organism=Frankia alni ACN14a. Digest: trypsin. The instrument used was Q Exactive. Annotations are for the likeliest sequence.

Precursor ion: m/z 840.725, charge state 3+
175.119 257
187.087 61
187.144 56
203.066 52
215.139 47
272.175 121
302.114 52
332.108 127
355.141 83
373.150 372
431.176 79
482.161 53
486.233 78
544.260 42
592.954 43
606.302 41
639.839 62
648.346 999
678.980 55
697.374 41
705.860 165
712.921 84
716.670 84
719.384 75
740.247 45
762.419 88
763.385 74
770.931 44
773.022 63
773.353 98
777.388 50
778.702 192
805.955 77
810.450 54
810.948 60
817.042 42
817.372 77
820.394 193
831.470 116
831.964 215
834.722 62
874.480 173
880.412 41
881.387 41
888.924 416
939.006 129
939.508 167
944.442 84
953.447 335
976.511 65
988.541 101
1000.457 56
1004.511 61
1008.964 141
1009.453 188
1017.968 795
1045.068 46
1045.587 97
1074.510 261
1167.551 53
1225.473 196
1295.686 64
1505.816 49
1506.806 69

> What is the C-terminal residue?
Arginine, R.

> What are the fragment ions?
y1+ (175.12); y5+ (606.30); y6+ (719.38); y10+ (1295.69); y10++ (648.35); y11++ (705.86); y13++ (820.39); y14++ (888.92); y15++ (953.45); y16++ (1017.97); y17++ (1074.51); y18++ (1167.55); y18+++ (778.70); y19+++ (817.04); b3+ (373.15); b4+ (486.23); b7+ (881.39); b10+ (1225.47); y10-NH3++ (639.84); y14-NH3++ (880.41); y15-H2O++ (944.44); y16-H2O++ (1008.96); y16-NH3++ (1009.45); b3-H2O+ (355.14); precursor-H2O+++ (834.72); internal-DW (302.11); internal-HNDD (482.16); y19+++ isotope (817.37)

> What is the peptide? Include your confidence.
ADWIEEHNDDYRKELASWSR
Confidence: very strong